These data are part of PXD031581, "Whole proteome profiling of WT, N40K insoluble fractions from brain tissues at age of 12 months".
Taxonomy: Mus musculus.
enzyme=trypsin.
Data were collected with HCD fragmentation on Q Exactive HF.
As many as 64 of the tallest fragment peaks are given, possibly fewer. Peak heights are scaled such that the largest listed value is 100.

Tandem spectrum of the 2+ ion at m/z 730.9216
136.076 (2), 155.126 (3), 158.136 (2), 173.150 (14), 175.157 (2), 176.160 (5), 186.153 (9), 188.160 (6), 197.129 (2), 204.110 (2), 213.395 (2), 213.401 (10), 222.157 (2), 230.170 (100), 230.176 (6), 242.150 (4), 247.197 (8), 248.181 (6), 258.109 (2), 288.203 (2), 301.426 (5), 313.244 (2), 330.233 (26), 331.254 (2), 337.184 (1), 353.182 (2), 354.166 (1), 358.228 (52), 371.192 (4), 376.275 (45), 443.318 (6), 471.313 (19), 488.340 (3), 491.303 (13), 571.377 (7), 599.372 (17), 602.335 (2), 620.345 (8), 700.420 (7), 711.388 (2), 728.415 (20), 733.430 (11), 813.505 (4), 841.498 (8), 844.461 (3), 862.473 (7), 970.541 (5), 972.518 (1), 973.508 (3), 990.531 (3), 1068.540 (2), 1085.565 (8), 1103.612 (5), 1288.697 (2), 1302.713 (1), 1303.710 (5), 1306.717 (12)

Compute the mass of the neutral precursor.
1459.829 Da, the result of (m/z minus 1.00728) times 2.

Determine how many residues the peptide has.
The peptide is 8 residues long.

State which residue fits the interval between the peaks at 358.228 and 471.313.
The match is leucine or isoleucine (L/I): gap 113.085, residue mass 113.084.

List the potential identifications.
(tmt)-QLQELEDK(tmt)
Conf.: 0.99

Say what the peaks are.
m/z 376.275: y1 +K(tmt)
m/z 491.303: y2 +D
m/z 620.345: y3 +E
m/z 733.430: y4 +L
m/z 862.473: y5 +E
m/z 990.531: y6 +Q
m/z 1103.612: y7 +L
m/z 358.228: b1 +(tmt)-Q
m/z 471.313: b2 +L
m/z 599.372: b3 +Q
m/z 728.415: b4 +E
m/z 841.498: b5 +L
m/z 970.541: b6 +E
m/z 1085.565: b7 +D
m/z 602.335: y3-18
m/z 844.461: y5-18
m/z 972.518: y6-18
m/z 973.508: y6-17
m/z 711.388: b4-17
m/z 1068.540: b7-17
m/z 330.233: a1
m/z 443.318: a2
m/z 571.377: a3
m/z 700.420: a4
m/z 813.505: a5
m/z 242.150: internal LQ
m/z 258.109: internal QE
m/z 353.182: internal LQE-18
m/z 371.192: internal LQE
m/z 230.170: intact tag

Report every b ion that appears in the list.
b1, b2, b3, b4, b5, b6 and b7.

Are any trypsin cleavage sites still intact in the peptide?
No.

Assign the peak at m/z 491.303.
The peak at m/z 491.303 is assigned to y2, which represents the last 2 residues (DK), charge 1+.

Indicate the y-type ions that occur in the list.
y1, y2, y3, y4, y5, y6 and y7.